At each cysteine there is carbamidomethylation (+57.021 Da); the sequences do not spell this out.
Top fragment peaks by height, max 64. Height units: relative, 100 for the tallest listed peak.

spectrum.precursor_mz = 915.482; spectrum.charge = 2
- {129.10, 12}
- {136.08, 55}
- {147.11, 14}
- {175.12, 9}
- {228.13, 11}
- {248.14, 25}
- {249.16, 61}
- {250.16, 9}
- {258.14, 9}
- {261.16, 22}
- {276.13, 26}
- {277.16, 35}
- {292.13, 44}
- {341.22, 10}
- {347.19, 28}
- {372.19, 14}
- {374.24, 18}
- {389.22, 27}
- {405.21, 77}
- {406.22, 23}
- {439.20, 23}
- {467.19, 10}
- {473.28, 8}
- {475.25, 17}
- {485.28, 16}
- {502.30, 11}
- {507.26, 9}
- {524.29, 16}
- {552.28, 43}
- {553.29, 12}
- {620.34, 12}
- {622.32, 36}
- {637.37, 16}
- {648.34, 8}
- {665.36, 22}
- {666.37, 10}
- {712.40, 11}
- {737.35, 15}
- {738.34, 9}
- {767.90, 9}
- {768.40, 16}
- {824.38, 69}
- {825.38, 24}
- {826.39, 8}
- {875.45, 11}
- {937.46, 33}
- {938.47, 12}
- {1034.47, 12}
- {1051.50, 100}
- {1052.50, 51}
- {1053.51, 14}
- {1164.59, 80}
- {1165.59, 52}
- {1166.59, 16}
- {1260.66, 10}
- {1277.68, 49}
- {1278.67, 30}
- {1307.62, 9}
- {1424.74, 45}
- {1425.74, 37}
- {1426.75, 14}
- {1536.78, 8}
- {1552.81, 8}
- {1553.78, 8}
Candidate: [Acetyl]-HPQFIGCLIAVYLEK - confident, 99%
Modifications: acetylation on the N-terminus
Molecular formula: C86H132N20O22S
Bond coverage: 7 of 14
Protein match: Putative heat shock protein HSP 90-beta 4 (HSP90AB4P, Q58FF6)
Protein's organism: Homo sapiens
Stretches of unproven order: H1-P2, F4-I5, G6-C7, L8-Y12
Peak identities: 129.10 y1-H2O; 136.08 imm Y; 147.11 y1; 249.16 a2; 258.14 y2-H2O; 276.13 y2; 277.16 b2; 372.19 y3-NH3; 389.22 y3; 405.21 b3; 406.22 b3 13C; 475.25 y8²⁺; 524.29 a4; 552.28 y4 or b4; 637.37 a5; 648.34 b5-NH3; 665.36 b5; 666.37 b5 13C; 768.40 y13-H2O²⁺; 1165.59 y10; 1166.59 y10 13C; 1260.66 b11-H2O or y11-H2O; 1278.67 y11 or b11; 1425.74 y12; 1426.75 y12 13C; 1536.78 b13-H2O or y13-NH3; 1553.78 y13

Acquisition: Source organism: Homo sapiens. Tandem mass spectra were obtained on Q Exactive. Fragment m/z values are accurate only to about 0.5.